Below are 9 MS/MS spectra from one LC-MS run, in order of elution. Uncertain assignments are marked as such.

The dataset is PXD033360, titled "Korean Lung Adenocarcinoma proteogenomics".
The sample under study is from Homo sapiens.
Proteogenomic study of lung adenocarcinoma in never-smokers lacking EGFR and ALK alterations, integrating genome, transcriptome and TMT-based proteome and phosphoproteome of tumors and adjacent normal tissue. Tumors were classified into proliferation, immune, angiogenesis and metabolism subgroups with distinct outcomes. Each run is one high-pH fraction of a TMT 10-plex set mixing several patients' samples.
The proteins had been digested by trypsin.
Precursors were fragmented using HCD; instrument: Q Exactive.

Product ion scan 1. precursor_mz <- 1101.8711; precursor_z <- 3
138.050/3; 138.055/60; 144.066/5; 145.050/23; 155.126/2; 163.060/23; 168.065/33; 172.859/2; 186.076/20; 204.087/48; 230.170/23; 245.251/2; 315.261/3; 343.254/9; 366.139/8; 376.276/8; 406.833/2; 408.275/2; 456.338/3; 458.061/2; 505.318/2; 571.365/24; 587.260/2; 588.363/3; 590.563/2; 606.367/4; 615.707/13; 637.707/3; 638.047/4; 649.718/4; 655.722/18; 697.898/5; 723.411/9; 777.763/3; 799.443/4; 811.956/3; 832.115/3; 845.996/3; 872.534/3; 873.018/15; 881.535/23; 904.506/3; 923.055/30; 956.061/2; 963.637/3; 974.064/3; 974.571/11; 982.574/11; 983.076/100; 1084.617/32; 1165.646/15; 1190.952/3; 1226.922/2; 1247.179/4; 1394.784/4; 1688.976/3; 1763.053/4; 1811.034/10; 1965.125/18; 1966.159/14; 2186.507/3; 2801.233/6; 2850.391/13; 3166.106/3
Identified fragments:
  376.276 y1 +K(+229.16)
  505.318 y2 +E
  606.367 y3 +T
  343.254 b1 +(+229.16)-L
  456.338 b2 +I
  571.365 b3 +D
  799.443 b5 +NN
  315.261 a1
  138.055 ox HexNAc fragment
  144.066 ox HexNAc fragment
  168.065 ox HexNAc-2H2O
  186.076 ox HexNAc-H2O
  204.087 ox HexNAc
  366.139 ox HexHexNAc
  655.722 Y1+++
  723.411 Y2+++
  881.535 Y0++
  983.076 Y1++
  1084.617 Y2++
  1165.646 Y3++
  230.170 cleaved tag
Interpretation: (+229.16)-LIDNN(+1540.53)K(+229.16)TEK(+229.16) picked at isotope +1 (very likely, 90%)
Elemental formula: C127[13C]12H235N18[15N]3O68; Taxon: Homo sapiens; Precursor neutral mass: 3302.591 Da (M+1 peak); Stretches of unproven order: none

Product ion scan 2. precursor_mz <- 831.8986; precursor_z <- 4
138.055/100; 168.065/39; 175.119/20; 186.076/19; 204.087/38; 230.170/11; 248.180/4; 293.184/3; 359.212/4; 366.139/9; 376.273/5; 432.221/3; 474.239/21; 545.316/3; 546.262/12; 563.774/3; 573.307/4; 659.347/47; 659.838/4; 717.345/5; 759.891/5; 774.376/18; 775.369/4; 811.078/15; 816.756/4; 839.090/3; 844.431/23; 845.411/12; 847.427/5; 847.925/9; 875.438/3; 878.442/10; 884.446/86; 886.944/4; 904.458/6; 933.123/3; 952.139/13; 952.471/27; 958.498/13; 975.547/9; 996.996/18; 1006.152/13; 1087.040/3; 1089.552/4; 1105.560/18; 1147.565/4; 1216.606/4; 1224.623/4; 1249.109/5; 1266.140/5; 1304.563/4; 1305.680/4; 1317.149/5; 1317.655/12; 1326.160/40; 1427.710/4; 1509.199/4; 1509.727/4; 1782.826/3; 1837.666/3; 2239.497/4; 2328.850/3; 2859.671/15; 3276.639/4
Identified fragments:
  175.119 y1 +R
  432.221 y3 +QE
  546.262 y4 +N
  659.347 y5 +I
  774.376 y6 +D
  845.411 y7 +A
  958.498 y8 +L
  1105.560 y9 +F
  1305.680 y11 +SI
  359.212 b1 +(+229.16)-E
  474.239 b2 +D
  573.307 b3 +V
  875.438 b5-NH3
  563.774 b7-NH3++
  886.944 b13-NH3++
  545.316 a3
  138.055 ox HexNAc fragment
  168.065 ox HexNAc-2H2O
  186.076 ox HexNAc-H2O
  204.087 ox HexNAc
  366.139 ox HexHexNAc
  816.756 Y0+++
  884.446 Y1+++
  952.139 Y2+++
  1006.152 Y3+++
  1224.623 Y0++
  1326.160 Y1++
  1427.710 Y2++
  230.170 cleaved tag
  952.471 Y2+++ M+1
Interpretation: (+229.16)-EDVYRN(+876.32)HSIFLADINQER (very likely, 90%)
Elemental formula: C138[13C]4H223N32[15N]O58; Taxon: Homo sapiens; Precursor neutral mass: 3323.565 Da; Stretches of unproven order: Y4-H7, S8-I9, Q16-E17

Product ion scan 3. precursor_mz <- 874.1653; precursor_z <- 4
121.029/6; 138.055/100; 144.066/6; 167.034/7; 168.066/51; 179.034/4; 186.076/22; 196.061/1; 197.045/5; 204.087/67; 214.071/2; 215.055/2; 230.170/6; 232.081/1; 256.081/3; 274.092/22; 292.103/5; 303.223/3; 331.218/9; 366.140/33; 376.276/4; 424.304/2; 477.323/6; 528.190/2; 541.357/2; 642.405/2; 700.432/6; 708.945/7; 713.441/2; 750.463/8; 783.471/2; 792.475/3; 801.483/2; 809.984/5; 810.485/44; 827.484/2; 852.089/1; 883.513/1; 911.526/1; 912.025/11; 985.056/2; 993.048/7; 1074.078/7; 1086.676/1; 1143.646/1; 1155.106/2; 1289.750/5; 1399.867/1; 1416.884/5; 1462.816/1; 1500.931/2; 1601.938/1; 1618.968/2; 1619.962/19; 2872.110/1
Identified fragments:
  376.276 y1 +K(+229.16)
  477.323 y2 +T
  1086.676 y8
  331.218 b1 +(+229.16)-T
  541.357 b3 +PL
  642.405 b4 +T
  713.441 b5 +A
  827.484 b6 +N
  303.223 a1
  138.055 ox HexNAc fragment
  144.066 ox HexNAc fragment
  168.066 ox HexNAc-2H2O
  186.076 ox HexNAc-H2O
  204.087 ox HexNAc
  366.140 ox HexHexNAc
  528.190 ox Hex2HexNAc
  708.945 Y0++
  810.485 Y1++
  883.513 Y1+Fuc++
  912.025 Y2++
  985.056 Y2+Fuc++
  993.048 Y3++
  1074.078 Y4++
  1155.106 Y5++
  1416.884 Y0
  1619.962 Y1
  230.170 cleaved tag
Interpretation: (+229.16)-TPLTANITK(+229.16) plus an N-glycan near 2077 Da; its composition is open (very likely, 90%)
Precursor neutral mass: 3492.632 Da

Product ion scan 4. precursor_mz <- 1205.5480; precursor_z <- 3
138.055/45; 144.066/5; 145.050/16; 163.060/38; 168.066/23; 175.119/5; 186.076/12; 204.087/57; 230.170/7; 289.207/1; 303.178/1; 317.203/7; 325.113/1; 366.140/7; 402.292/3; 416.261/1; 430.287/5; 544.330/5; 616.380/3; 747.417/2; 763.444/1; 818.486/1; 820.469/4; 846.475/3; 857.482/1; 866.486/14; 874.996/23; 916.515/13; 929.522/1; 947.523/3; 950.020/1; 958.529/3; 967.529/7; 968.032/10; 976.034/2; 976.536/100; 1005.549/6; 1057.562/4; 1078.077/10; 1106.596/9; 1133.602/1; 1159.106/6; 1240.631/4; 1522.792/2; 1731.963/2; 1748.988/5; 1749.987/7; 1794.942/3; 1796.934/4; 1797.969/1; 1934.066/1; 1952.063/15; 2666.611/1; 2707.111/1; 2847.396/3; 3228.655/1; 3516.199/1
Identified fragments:
  175.119 y1 +R
  303.178 y2 +Q
  416.261 y3 +I
  616.380 y5 +SL
  763.444 y6 +F
  820.469 y7 +G
  1005.549 y9 +GQ
  1106.596 y10 +T
  317.203 b1 +(+229.16)-S
  430.287 b2 +I
  544.330 b3 +N
  929.522 b7
  289.207 a1
  402.292 a2
  138.055 ox HexNAc fragment
  144.066 ox HexNAc fragment
  168.066 ox HexNAc-2H2O
  186.076 ox HexNAc-H2O
  204.087 ox HexNAc
  366.140 ox HexHexNAc
  874.996 Y0++
  976.536 Y1++
  1078.077 Y2++
  1159.106 Y3++
  1748.988 Y0
  1952.063 Y1
  230.170 cleaved tag
  1749.987 Y0 M+1
Interpretation: (+229.16)-SIN(+1864.63)VTGQGFSLIQR picked at isotope +1 (very likely, 90%)
Elemental formula: C144[13C]4H246N23[15N]O78; Taxon: Homo sapiens; Precursor neutral mass: 3613.622 Da (M+1 peak); Stretches of unproven order: G6-Q7, S10-L11

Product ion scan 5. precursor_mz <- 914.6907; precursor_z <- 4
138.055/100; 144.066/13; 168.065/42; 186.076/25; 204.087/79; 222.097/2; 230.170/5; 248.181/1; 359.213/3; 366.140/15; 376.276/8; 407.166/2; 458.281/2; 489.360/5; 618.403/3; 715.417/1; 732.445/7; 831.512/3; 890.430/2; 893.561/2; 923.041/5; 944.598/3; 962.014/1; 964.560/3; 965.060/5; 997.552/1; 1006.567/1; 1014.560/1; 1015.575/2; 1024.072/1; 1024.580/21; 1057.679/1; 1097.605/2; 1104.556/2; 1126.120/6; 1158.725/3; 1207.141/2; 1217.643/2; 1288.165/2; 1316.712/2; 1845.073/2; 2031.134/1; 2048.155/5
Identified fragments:
  376.276 y1 +K(+229.16)
  489.360 y2 +L
  618.403 y3 +E
  732.445 y4 +N
  831.512 y5 +V
  944.598 y6 +L
  1057.679 y7 +L
  1158.725 y8 +T
  359.213 b1 +(+229.16)-E
  458.281 b2 +V
  1014.560 b7
  715.417 y4-NH3
  138.055 ox HexNAc fragment
  144.066 ox HexNAc fragment
  168.065 ox HexNAc-2H2O
  186.076 ox HexNAc-H2O
  204.087 ox HexNAc
  366.140 ox HexHexNAc
  923.041 Y0++
  1024.580 Y1++
  1097.605 Y1+Fuc++
  1126.120 Y2++
  1207.141 Y3++
  1288.165 Y4++
  1845.073 Y0
  2048.155 Y1
  230.170 cleaved tag
Interpretation: (+229.16)-EVN(+1809.67)DTLLVNELK(+229.16) picked at isotope +1 (very likely, 90%)
Elemental formula: C146[13C]8H258N22[15N]2O75; Taxon: Homo sapiens; Precursor neutral mass: 3654.734 Da (M+1 peak); Stretches of unproven order: N3-D4

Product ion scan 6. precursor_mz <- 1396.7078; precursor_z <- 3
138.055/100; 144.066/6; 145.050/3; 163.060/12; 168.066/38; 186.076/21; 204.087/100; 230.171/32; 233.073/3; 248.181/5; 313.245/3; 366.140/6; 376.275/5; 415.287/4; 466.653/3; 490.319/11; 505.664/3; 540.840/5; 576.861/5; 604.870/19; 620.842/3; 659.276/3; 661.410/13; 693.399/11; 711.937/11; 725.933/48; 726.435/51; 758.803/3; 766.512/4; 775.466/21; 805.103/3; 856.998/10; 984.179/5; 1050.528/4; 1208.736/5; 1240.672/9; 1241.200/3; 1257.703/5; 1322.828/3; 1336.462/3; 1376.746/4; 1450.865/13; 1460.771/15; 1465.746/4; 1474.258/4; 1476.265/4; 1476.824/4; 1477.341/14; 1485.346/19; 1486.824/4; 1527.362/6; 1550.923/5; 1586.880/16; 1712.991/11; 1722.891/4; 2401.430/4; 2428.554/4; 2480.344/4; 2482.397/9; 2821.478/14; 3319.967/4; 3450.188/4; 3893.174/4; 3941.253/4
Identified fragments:
  376.275 y1 +K(+229.16)
  490.319 y2 +N
  1257.703 y9
  766.512 b5
  540.840 b8++ +TVN
  1208.736 b10 +AG
  604.870 b10++
  661.410 b11++ +L
  1450.865 b12 +E
  725.933 b12++
  775.466 b13++ +V
  1712.991 b14 +Y
  856.998 b14++
  620.842 y9-NH3++
  138.055 ox HexNAc fragment
  144.066 ox HexNAc fragment
  168.066 ox HexNAc-2H2O
  186.076 ox HexNAc-H2O
  204.087 ox HexNAc
  366.140 ox HexHexNAc
  1485.346 Y0++
  1586.880 Y1++
  230.171 cleaved tag
  726.435 b12++ M+1
Interpretation: (+229.16)-ARPVITVNAGLEVYPSILNQDN(+1216.42)K(+229.16) picked at isotope +2 (very likely, 90%)
Elemental formula: C173[13C]8H299N35[15N]2O74; Taxon: Homo sapiens; Precursor neutral mass: 4187.102 Da (M+2 peak); Stretches of unproven order: A1-I5, T6-N8, A9-G10, P15-D21

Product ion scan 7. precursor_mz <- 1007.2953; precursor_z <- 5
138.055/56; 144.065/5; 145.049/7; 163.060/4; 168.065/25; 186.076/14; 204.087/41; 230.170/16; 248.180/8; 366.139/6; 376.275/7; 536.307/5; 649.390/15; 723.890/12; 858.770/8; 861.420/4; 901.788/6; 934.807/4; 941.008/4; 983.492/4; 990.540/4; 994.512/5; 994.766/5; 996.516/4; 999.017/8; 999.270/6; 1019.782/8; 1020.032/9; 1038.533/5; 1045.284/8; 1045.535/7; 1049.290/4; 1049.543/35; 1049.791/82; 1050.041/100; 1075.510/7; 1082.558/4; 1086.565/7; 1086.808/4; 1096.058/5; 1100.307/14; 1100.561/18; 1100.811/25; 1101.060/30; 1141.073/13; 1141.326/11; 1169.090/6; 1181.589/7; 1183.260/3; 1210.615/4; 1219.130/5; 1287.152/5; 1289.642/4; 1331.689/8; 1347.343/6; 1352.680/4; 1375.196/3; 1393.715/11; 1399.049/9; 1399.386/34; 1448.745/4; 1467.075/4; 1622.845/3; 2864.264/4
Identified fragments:
  376.275 y1 +K(+229.16)
  536.307 y2 +C(+57.02)
  649.390 y3 +I
  723.890 y11++
  861.420 y13++ +C(+57.02)D
  1169.090 y16++ +K(+229.16)EE
  1287.152 y18++ +HV
  1038.533 y23+++
  1448.745 y21-H2O++
  138.055 ox HexNAc fragment
  144.065 ox HexNAc fragment
  168.065 ox HexNAc-2H2O
  186.076 ox HexNAc-H2O
  204.087 ox HexNAc
  366.139 ox HexHexNAc
  1049.543 Y1++++
  1100.307 Y2++++
  1399.049 Y1+++
  230.170 cleaved tag
  1049.791 Y1++++ M+1
  1050.041 Y1++++ M+2
  1100.561 Y2++++ M+1
  1100.811 Y2++++ M+2
  1101.060 Y2++++ M+3
  1399.386 Y1+++ M+1
Interpretation: (+229.16)-TN(+1038.38)STFVQALVEHVK(+229.16)EEC(+57.02)DRLGPGMADIC(+57.02)K(+229.16) picked at isotope +2 (very likely, 90%)
Elemental formula: C203[13C]12H352N45[15N]3O82S3; Taxon: Homo sapiens; Precursor neutral mass: 5031.440 Da (M+2 peak); Stretches of unproven order: T1-V6, Q7-E11, H12-V13, K14-E16, C17-D18, R19-D26

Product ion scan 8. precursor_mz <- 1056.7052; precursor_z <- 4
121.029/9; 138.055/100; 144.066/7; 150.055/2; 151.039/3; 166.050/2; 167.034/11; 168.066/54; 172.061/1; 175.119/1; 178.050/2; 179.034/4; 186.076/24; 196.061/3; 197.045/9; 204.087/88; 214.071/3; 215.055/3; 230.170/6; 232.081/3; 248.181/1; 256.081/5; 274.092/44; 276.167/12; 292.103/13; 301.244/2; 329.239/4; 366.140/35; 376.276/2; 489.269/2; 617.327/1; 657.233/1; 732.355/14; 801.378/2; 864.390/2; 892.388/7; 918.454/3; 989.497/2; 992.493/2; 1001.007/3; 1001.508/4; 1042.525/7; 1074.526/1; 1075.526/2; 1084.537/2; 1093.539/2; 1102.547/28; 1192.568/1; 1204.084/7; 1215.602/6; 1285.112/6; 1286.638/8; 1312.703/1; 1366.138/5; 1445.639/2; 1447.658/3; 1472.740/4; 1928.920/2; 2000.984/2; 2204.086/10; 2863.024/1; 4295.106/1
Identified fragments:
  175.119 y1 +R
  276.167 y2 +T
  329.239 b1 +(+229.16)-V
  489.269 b2 +C(+57.02)
  617.327 b3 +Q
  732.355 b4 +D
  892.388 b5 +C(+57.02)
  1215.602 b8 +PLL
  1286.638 b9 +A
  301.244 a1
  864.390 a5
  138.055 ox HexNAc fragment
  144.066 ox HexNAc fragment
  168.066 ox HexNAc-2H2O
  186.076 ox HexNAc-H2O
  204.087 ox HexNAc
  366.140 ox HexHexNAc
  1001.007 Y0++
  1102.547 Y1++
  1204.084 Y2++
  1285.112 Y3++
  1366.138 Y4++
  2204.086 Y1
  230.170 cleaved tag
  1001.508 Y0++ M+1
Interpretation: (+229.16)-VC(+57.02)QDC(+57.02)PLLAPLNDTR with an N-glycan of about 2223 Da, composition not settled (very likely, 90%)
Precursor neutral mass: 4222.792 Da

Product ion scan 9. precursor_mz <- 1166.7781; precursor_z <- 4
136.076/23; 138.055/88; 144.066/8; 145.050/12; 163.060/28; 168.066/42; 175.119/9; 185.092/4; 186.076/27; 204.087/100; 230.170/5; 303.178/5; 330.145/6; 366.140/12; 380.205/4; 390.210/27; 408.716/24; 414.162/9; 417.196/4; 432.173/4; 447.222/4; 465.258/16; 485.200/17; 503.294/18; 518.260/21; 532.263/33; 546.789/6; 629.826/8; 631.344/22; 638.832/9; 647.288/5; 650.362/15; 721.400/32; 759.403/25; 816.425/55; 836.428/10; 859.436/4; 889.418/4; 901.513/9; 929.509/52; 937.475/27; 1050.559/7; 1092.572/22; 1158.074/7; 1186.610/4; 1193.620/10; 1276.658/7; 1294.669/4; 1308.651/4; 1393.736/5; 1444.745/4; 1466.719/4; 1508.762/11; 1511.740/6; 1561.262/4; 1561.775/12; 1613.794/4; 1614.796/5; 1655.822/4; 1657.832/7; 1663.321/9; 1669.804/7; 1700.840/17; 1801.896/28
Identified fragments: none
Interpretation: no peptide assigned
Precursor neutral mass: 4663.083 Da